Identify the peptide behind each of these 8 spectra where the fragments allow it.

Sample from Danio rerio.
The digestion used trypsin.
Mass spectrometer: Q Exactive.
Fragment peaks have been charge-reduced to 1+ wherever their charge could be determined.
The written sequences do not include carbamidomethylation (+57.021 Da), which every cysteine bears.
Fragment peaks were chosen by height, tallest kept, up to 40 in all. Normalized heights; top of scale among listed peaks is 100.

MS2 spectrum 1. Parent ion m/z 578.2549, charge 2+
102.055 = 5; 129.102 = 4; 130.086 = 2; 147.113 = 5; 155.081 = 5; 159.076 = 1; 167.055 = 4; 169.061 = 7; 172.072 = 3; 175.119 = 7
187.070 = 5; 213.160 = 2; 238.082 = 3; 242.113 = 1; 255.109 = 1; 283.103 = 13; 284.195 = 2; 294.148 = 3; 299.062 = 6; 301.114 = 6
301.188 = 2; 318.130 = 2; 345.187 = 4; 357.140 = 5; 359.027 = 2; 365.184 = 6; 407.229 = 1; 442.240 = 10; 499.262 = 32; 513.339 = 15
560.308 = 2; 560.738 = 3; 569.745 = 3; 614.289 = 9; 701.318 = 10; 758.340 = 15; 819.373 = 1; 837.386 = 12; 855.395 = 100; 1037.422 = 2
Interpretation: EGNPGSDGPP[+15.9949]GR
Match probability: 75%
Not ruled out: anything else (confidence 25%)
Measured neutral mass: 1154.495 Da
Assignments: 855.395 y(9), 499.262 y(5), 758.340 y(8), 283.103 b(3)-H2O, 837.386 y(9)-H2O, 442.240 y(4), 701.318 y(7), 614.289 y(6), 169.061 b(2)-H2O, 175.119 y(1), 301.114 b(3), 155.081 int(PG), 357.140 int(PGSD), 187.070 b(2), 102.055 a(1), 345.187 y(3), 569.745 precursor-NH3²⁺, 172.072 int(GN), 159.076 a(2), 242.113 int(PGS)

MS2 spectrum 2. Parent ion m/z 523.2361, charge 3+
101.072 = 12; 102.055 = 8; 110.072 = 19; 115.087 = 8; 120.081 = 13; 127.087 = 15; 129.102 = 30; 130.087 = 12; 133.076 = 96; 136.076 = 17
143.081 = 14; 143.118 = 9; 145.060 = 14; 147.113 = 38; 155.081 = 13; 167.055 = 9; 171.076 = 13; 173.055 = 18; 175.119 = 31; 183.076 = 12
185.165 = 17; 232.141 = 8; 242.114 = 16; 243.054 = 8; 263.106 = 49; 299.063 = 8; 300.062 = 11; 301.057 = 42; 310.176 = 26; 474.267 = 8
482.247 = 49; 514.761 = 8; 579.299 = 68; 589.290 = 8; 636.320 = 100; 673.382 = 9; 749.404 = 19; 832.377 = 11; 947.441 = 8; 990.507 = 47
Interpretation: DGSNGM[+15.9949]P[+15.9949]GAIGPP[+15.9949]GHR
Match probability: 35%
Not ruled out: anything else (confidence 65%)
Measured neutral mass: 1566.686 Da
Assignments: 636.320 y(6), 579.299 y(5), 482.247 y(4), 990.507 y(10), 175.119 y(1), 749.404 y(7), 110.072 immonium H, 173.055 b(2), 242.114 int(P[+15.9949]GA), 145.060 a(2)

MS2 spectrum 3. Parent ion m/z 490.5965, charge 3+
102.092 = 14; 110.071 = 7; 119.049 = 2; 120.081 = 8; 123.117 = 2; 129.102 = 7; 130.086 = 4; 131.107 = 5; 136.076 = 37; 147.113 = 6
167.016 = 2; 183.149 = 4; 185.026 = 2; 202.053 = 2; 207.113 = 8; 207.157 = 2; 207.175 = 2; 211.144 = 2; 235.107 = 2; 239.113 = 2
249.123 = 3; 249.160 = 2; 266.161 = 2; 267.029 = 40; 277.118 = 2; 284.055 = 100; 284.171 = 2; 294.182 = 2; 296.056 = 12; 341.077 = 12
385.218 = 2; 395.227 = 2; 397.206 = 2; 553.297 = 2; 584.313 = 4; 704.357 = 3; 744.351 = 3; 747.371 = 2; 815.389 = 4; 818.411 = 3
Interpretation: PLEGVGVAYAQTHK
Match probability: 99%
Not ruled out: -
Elemental formula: C66H104N18O20 | Measured neutral mass: 1468.768 Da | Residues the ladder does not order: P1-L2, E3-G4, V5-G6, A10-Q11
Assignments: 136.076 immonium Y, 129.102 y(1)-H2O, 110.071 immonium H, 147.113 y(1), 584.313 y(5), 183.149 a(2), 130.086 y(1)-NH3, 818.411 y(7), 747.371 y(6), 284.171 y(2), 553.297 b(6), 397.206 b(4), 266.161 y(2)-H2O, 385.218 y(3), 211.144 b(2)

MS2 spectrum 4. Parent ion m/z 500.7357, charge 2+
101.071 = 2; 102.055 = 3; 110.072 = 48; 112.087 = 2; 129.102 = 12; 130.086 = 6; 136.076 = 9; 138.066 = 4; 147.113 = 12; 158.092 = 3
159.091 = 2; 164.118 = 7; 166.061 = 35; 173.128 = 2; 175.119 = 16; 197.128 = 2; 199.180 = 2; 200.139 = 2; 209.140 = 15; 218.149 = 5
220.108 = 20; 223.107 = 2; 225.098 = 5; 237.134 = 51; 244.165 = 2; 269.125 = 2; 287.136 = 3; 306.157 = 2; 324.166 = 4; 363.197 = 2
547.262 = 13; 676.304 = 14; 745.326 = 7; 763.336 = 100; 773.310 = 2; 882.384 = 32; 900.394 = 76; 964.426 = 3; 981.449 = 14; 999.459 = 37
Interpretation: VHSEGWER via the M+1 peak
Match probability: 99%
Not ruled out: -
Elemental formula: C43H62N14O14 | Measured neutral mass: 999.457 Da (M+1 peak) | Residues the ladder does not order: G5-E7
Assignments: 763.336 y(6), 900.394 y(7), 237.134 b(2), 110.072 immonium H, 999.459 precursor, 882.384 y(7)-H2O, 175.119 y(1), 209.140 a(2), 676.304 y(5), 547.262 y(4), 745.326 y(6)-H2O, 225.098 int(HS), 324.166 b(3), 102.055 immonium E, 287.136 y(2)-NH3, 158.092 y(1)-NH3, 159.091 immonium W, 306.157 b(3)-H2O, 112.087 immonium R-NH3

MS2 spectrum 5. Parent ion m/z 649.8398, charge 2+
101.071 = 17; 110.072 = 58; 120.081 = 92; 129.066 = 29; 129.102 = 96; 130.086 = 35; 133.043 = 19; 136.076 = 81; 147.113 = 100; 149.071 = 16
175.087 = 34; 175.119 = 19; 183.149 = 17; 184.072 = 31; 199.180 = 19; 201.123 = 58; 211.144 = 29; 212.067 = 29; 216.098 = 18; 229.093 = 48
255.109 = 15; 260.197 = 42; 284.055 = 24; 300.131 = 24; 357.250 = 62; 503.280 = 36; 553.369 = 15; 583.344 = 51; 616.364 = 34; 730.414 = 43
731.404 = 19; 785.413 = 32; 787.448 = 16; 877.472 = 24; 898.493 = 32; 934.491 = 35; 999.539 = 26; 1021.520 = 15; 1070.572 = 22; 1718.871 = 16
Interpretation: NNATIW[+15.9949]PEPLK
Match probability: 75%
Not ruled out: anything else (confidence 25%)
Measured neutral mass: 1297.665 Da
Assignments: 147.113 y(1), 129.102 y(1)-H2O, 357.250 y(3), 583.344 y(5), 229.093 b(2), 260.197 y(2), 130.086 y(1)-NH3, 898.493 y(7), 785.413 y(6), 212.067 b(2)-NH3, 999.539 y(8), 300.131 b(3), 1070.572 y(9)

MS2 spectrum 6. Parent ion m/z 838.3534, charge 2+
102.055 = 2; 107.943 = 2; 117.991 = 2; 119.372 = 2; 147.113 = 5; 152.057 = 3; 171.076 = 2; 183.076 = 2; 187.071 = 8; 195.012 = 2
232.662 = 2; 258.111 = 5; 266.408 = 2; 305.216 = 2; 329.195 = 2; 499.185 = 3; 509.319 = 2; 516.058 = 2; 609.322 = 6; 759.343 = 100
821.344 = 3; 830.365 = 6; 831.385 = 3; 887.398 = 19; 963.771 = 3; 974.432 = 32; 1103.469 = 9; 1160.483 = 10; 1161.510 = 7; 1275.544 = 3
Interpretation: GEAGSNGESGAP[+15.9949]GP[+15.9949]M[+15.9949]GPR
Match probability: 30%
Not ruled out: anything else (confidence 70%)
Measured neutral mass: 1674.692 Da
Assignments: 759.343 y(7), 974.432 y(10), 887.398 y(9), 1160.483 y(12), 1103.469 y(11), 187.071 b(2), 258.111 b(3), 499.185 b(6)-NH3, 171.076 int(P[+15.9949]G), 329.195 y(3), 102.055 immonium E

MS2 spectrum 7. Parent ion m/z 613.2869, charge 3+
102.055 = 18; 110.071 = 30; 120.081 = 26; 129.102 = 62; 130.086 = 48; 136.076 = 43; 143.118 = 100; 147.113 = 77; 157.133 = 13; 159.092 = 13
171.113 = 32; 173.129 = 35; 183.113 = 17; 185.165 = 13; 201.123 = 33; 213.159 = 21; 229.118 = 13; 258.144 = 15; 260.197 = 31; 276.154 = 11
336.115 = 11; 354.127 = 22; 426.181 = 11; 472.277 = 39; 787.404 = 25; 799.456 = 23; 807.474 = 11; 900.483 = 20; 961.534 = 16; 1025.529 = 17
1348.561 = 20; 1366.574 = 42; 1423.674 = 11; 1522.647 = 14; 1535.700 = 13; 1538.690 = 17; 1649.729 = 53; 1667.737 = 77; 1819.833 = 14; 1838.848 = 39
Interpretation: AVEDELREIASDPVEK, carrying a calcium ion in place of two protons (+37.947 Da) at an undetermined site
Match probability: 40%
Not ruled out: anything else (confidence 60%)
Measured neutral mass: 1836.839 Da
Assignments: 143.118 a(2), 147.113 y(1), 1667.737 y(14), 129.102 y(1)-H2O, 1649.729 y(14)-H2O, 130.086 y(1)-NH3, 1366.574 b(12), 472.277 y(4), 201.123 int(VE-CO), 171.113 b(2), 1348.561 b(12)-H2O, 102.055 immonium E, 1538.690 y(13), 258.144 y(2)-H2O, 229.118 int(VE), 276.154 y(2), 1423.674 y(12)

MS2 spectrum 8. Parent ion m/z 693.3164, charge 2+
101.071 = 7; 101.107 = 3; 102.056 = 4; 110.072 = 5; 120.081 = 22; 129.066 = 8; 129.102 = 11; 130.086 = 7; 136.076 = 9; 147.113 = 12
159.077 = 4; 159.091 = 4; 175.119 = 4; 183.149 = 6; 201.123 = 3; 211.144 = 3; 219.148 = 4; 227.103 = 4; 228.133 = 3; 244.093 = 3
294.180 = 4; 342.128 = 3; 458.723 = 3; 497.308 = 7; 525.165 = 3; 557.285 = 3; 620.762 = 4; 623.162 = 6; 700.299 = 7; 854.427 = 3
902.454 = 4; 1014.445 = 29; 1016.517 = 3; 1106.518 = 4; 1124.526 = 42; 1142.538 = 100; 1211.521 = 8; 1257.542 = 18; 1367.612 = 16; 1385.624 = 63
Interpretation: GADPEDVIVSAFK with a calcium ion in place of two protons (+37.947 Da) (unlocalised)
Match probability: 40%
Not ruled out: anything else (confidence 60%)
Measured neutral mass: 1384.618 Da
Assignments: 1142.538 y(10), 1385.624 precursor, 1124.526 y(10)-H2O, 120.081 immonium F, 147.113 y(1), 129.102 y(1)-H2O, 129.066 b(2), 130.086 y(1)-NH3, 101.071 a(2), 623.162 b(6), 159.077 int(SA), 294.180 y(2), 244.093 b(3), 101.107 immonium K